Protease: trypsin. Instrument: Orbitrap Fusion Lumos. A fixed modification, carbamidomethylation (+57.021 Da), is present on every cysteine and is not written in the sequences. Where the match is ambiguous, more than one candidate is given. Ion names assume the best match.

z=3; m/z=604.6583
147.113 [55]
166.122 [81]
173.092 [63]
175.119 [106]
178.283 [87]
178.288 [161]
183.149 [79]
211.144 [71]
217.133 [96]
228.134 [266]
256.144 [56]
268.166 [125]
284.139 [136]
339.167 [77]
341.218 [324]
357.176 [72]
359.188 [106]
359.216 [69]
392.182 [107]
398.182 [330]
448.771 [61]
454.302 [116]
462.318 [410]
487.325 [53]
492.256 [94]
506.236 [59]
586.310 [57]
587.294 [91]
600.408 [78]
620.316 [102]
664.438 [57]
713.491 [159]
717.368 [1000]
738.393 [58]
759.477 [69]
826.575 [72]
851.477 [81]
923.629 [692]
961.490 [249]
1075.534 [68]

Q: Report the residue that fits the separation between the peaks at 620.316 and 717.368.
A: Gap of 97.052 observed, consistent with residue mass 97.053 for proline (P).

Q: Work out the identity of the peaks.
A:
ion	m/z
y1 +R	175.119
y4 +PYG	492.256
y6 +GA	620.316
y7 +P	717.368
y7 2+	359.188
y9 +PF	961.490
y10 +N	1075.534
b2 +IN	228.134
b3 +L	341.218
b4 +I	454.302
b7 +PWN	851.477
internal IP-CO	183.149
internal IP	211.144
internal PW-CO	256.144
internal PW	284.139
internal PWN	398.182

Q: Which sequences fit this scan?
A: INLIPWNPFPGAPYGR
Estimated confidence: high, 99%

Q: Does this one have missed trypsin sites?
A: Zero missed sites.

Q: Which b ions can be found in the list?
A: b2, b3, b4 and b7.

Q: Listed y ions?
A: y1, y4, y6, y7, y9 and y10.